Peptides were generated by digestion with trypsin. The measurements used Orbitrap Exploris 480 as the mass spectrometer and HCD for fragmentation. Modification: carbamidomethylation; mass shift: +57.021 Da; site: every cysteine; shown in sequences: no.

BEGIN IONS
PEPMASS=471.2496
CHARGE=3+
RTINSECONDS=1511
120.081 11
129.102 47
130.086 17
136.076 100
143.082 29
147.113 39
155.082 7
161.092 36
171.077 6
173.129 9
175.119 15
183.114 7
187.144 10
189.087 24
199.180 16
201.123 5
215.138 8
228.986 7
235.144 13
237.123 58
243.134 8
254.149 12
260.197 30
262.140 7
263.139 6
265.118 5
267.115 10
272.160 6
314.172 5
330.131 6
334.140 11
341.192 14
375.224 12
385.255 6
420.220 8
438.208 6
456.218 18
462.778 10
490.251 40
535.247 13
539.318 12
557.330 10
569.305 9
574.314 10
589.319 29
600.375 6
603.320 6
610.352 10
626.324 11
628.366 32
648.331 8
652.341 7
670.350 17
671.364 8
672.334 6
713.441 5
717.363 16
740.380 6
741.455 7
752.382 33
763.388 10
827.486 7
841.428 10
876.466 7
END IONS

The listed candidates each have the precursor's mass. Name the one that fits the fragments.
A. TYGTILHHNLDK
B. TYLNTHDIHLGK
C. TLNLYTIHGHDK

A, peptide TYGTILHHNLDK. Matched ions (b and y): 8 for A, 3 for B and 4 for C.

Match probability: 99%
Annotation:
136.076 → immonium Y
237.123 → a2
129.102 → y1-H2O
147.113 → y1
130.086 → y1-NH3
254.149 → int GTI-H2O
375.224 → y3
626.324 → y5
763.388 → y6
574.314 → y10++
876.466 → y7
262.140 → y2
272.160 → int GTI
265.118 → b2